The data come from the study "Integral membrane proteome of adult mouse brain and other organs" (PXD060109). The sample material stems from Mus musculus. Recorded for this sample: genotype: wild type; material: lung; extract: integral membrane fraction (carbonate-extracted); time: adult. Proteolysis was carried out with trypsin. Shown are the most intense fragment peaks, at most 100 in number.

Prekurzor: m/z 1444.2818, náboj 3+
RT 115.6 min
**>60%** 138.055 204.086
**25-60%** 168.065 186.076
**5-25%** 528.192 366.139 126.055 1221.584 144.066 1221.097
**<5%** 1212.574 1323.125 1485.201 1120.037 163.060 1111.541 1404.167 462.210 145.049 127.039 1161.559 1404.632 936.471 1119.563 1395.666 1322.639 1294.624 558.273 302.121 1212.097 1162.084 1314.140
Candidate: unidentified